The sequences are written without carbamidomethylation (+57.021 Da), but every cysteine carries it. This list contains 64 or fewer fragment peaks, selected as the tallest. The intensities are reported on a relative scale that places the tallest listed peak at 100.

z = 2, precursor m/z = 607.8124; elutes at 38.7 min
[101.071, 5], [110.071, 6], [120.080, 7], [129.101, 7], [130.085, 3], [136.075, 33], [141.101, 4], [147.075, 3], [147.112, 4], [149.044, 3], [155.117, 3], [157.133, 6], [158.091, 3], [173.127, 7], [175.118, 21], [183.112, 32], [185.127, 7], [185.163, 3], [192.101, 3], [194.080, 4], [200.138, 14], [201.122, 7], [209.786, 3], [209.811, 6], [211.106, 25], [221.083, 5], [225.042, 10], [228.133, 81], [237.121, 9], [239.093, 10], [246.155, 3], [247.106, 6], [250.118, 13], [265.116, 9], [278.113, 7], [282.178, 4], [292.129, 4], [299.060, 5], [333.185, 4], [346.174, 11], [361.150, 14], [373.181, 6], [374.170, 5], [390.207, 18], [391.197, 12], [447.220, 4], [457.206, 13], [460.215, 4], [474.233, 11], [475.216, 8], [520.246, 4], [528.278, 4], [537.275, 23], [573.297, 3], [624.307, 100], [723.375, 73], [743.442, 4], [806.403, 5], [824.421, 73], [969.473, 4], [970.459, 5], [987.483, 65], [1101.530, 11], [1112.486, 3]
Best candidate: LNYTVSFGSAR [0.99]
Modified residues: none; Precursor error: +0.9 ppm; Backbone bonds with an ion: 10 of 10
What each peak is:
- y6, 624.307
- b2, 228.133
- y8, 824.421
- y7, 723.375
- y9, 987.483
- imm. Y, 136.075
- internal TV-H2O, 183.112
- b2-NH3, 211.106
- y5, 537.275
- y1, 175.118
- y4, 390.207
- a2, 200.138
- internal NY-CO, 250.118
- b3, 391.197
- y10, 1101.530
- b4-H2O, 474.233
- internal YT, 265.116
- internal YT-CO, 237.121
- b4-NH3, 475.216
- imm. F, 120.080
- internal NY, 278.113
- internal TV, 201.122
- internal TV-CO, 173.127
- internal YT-H2O, 247.106
- b3-H2O, 373.181
- b3-NH3, 374.170
- y9-NH3, 970.459
- y5-NH3, 520.246
- y3, 333.185
- internal SFG, 292.129
- y2, 246.155
- y1-NH3, 158.091
- b5-H2O, 573.297

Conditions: Enzyme: trypsin. Analysis was carried out on Q Exactive HF-X.